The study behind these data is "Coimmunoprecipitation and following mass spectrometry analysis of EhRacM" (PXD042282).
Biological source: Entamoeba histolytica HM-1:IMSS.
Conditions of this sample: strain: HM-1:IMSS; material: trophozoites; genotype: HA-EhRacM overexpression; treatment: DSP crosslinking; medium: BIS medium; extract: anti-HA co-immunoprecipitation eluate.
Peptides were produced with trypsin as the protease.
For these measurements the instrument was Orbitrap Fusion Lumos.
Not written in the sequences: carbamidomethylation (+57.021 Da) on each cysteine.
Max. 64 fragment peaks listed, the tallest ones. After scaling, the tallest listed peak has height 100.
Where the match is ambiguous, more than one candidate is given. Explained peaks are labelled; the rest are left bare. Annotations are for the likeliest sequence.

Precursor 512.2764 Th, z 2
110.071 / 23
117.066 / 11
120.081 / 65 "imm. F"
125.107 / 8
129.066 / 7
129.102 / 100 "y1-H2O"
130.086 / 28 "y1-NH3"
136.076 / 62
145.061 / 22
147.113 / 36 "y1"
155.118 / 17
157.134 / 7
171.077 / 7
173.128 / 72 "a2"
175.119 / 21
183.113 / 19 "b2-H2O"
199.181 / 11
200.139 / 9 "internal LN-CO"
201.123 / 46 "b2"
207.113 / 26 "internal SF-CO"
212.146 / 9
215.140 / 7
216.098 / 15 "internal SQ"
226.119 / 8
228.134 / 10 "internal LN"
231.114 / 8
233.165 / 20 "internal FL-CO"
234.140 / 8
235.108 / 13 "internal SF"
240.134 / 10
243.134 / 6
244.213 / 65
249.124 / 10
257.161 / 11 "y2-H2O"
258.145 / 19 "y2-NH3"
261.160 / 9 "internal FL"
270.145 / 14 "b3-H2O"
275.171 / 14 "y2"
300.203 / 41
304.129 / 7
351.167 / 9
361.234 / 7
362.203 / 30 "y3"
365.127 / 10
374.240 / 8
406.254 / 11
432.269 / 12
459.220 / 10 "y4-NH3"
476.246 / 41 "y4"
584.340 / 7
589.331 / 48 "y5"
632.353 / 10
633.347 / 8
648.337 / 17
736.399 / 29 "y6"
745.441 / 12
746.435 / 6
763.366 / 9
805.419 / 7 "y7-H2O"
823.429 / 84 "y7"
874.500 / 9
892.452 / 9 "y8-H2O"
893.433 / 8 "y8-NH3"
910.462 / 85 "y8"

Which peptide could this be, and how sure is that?
LSSFLNSQK
Estimated confidence: very high, 99%
Also possible: none close